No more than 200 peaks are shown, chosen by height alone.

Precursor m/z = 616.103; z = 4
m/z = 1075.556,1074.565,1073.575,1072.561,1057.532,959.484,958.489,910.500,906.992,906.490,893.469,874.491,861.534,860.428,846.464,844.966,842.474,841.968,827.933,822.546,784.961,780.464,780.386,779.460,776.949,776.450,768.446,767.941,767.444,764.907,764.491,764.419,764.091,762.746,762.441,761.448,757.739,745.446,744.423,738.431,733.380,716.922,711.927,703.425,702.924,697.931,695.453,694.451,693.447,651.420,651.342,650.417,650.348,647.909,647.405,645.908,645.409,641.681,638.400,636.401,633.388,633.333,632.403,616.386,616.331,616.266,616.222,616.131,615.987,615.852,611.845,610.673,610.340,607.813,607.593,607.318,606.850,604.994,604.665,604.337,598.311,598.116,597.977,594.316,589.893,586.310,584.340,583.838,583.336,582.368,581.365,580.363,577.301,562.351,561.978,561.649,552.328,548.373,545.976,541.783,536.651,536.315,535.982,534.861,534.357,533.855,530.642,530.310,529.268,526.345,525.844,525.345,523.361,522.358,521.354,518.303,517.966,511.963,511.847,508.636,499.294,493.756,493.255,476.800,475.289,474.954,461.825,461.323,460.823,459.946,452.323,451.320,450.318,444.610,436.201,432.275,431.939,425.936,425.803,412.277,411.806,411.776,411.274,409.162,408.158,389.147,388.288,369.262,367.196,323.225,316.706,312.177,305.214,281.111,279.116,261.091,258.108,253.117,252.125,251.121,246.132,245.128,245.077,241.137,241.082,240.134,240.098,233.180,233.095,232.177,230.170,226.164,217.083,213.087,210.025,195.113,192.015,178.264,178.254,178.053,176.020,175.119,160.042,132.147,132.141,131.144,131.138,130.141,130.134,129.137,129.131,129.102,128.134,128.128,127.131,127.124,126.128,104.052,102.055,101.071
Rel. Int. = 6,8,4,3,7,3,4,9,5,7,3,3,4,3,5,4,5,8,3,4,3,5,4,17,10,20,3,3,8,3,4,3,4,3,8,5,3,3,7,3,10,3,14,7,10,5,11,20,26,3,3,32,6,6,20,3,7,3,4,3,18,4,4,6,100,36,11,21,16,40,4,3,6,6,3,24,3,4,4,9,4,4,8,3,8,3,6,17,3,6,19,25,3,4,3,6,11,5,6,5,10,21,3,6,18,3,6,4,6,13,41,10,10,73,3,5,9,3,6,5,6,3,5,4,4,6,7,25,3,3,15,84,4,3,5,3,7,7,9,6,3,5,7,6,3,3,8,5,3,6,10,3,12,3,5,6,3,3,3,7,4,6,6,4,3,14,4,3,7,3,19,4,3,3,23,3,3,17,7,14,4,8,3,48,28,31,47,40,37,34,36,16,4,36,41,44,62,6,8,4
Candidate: [TMTpro]-KLAEK[TMTpro]DEEMEQAK[TMTpro] (prob. 75%); K[TMTpro]LAEK[TMTpro]DEEMEQAK[TMTpro] (prob. 20%)
Positional isomers that this scan does not fully resolve.
Measured neutral mass: 2460.383 Da
Fragment assignments under the best match: 451.320 [y(1)], 226.164 [y(1)++], 522.358 [y(2)], 650.417 [y(3)], 779.460 [y(4)], 910.500 [y(5)], 589.893 [b(5)++], 647.405 [b(6)++], 431.939 [b(6)+++], 711.927 [b(7)++], 474.954 [b(7)+++], 776.450 [b(8)++], 517.966 [b(8)+++], 841.968 [b(9)++], 561.649 [b(9)+++], 906.490 [b(10)++], 632.403 [y(3)-H2O], 633.388 [y(3)-NH3], 761.448 [y(4)-H2O], 893.469 [y(5)-NH3], 638.400 [b(6)-H2O++], 702.924 [b(7)-H2O++], 767.444 [b(8)-H2O++], 611.845 [precursor-NH3++++], 389.147 [MEQ internal], 101.071 [imm(Q)], 102.055 [imm(E)], 104.052 [imm(M)], 305.214 [cleaved tag], 126.128 [reporter ion], 127.124 [reporter ion], 127.131 [reporter ion], 128.128 [reporter ion], 128.134 [reporter ion], 129.131 [reporter ion], 129.137 [reporter ion], 130.134 [reporter ion], 130.141 [reporter ion], 131.138 [reporter ion], 131.144 [reporter ion], 132.141 [reporter ion], 132.147 [reporter ion], 432.275 [b(6)+++ isotope], 452.323 [y(1) isotope], 475.289 [b(7)+++ isotope], 518.303 [b(8)+++ isotope], 523.361 [y(2) isotope], 561.978 [b(9)+++ isotope], 647.909 [b(6)++ isotope], 651.420 [y(3) isotope], 703.425 [b(7)-H2O++ isotope], 767.941 [b(8)-H2O++ isotope], 768.446 [b(8)-H2O++ 2nd isotope], 776.949 [b(8)++ isotope], 780.464 [y(4) isotope], 842.474 [b(9)++ isotope], 906.992 [b(10)++ isotope]

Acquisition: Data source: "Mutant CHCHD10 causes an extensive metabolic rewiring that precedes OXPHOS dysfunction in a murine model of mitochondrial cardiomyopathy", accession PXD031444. Origin (species): Mus musculus. The protease here was trypsin. The mass spectrometer used was Orbitrap Fusion Lumos, with HCD as the fragmentation method.